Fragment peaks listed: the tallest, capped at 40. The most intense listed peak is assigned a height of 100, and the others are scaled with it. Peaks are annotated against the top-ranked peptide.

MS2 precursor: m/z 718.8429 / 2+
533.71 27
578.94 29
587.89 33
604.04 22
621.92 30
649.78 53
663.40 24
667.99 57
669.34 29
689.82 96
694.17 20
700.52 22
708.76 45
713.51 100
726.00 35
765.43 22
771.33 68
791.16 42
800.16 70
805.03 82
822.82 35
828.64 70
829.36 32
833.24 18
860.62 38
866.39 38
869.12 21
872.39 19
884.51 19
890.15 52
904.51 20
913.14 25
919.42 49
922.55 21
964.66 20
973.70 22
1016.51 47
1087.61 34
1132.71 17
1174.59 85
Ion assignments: 700.52 = y5+ | 872.39 = y7+ +AT | 1016.51 = y9+ +GS | 1087.61 = y10+ +A | 1174.59 = y11+ +S | 587.89 = y11++ | 669.34 = y12++ +Y | 578.94 = y11-H2O++
Top hit: VYSAGSATHEWTK
Est. probability: 0.90
Modifications: none; Matched intensity: 19%; Bonds covered: 6 of 12; Neutral mass: 1435.671 Da; Order not shown by the fragments: G5-S6, A7-T8, H9-K13

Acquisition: The sample: run type: fraction series; organism: Candidatus Nanohaloarchaeum antarcticus with Halorubrum lacusprofundi (enrichment co-culture); material: cells (whole cell protein extract); extract: SDS-PAGE gel slice, in-gel trypsin digest; fraction: gel slice below 52 kDa. The peptides come from proteins digested with trypsin. Spectra were acquired on Orbitrap Fusion Lumos. Fragment tolerance: 0.5 m/z.